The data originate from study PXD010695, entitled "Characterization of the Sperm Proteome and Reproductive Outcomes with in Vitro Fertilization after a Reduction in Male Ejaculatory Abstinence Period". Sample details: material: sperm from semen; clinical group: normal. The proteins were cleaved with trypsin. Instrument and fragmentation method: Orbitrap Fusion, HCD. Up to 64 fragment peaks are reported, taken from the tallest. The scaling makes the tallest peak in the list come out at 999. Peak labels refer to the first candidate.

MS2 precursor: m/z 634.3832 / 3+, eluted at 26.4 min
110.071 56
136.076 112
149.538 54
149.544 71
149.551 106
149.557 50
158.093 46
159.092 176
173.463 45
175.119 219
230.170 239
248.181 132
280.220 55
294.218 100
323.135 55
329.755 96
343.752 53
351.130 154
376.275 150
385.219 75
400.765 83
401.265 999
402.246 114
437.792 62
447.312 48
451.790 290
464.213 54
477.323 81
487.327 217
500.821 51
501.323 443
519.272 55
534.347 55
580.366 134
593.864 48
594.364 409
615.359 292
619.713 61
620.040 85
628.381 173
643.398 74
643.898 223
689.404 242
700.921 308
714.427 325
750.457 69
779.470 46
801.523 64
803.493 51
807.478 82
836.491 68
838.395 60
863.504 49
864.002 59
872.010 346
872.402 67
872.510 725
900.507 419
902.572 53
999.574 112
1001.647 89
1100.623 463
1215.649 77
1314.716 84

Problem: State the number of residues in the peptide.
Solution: 13 residues in total.

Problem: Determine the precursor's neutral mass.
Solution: Neutral mass = 3 × (m/z − 1.00728) = 1900.128 Da.

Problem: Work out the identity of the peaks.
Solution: {"y1 +R": 175.119, "y4 +GGL": 402.246, "y6 +NV": 615.359, "y7 +V": 714.427, "y8 +W": 900.507, "y9 +V": 999.574, "y10 +T": 1100.623, "y11 +D": 1215.649, "y12 +V": 1314.716, "b1++ +[+229.1629]-K[+229.1629]": 294.218, "b2++ +V": 343.752, "b3 +D": 801.523, "b3++": 401.265, "b4 +T": 902.572, "b4++": 451.790, "b5 +V": 1001.647, "b6++ +W": 594.364, "b7++ +V": 643.898, "b8++ +N": 700.921, "b9++ +V": 750.457, "b11++ +GG": 807.478, "y1-NH3": 158.093, "y4-NH3": 385.219, "prec-H2O+++": 628.381, "imm. W": 159.092, "tag ion": 230.170}

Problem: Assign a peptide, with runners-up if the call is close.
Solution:
1. [+229.1629]-K[+229.1629]VDTVWVNVGGLR | confident, 99%

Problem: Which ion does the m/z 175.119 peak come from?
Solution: Ion: y1. m/z: 175.119. Corresponds to the last residue (R), charge 1+.

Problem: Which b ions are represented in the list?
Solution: b1, b2, b3, b4, b5, b6, b7, b8, b9 and b11.

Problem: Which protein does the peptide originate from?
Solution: tRNA (guanine(6)-N(2))-methyltransferase THUMP3 (THUMPD3, Q9BV44), residues 464 to 476.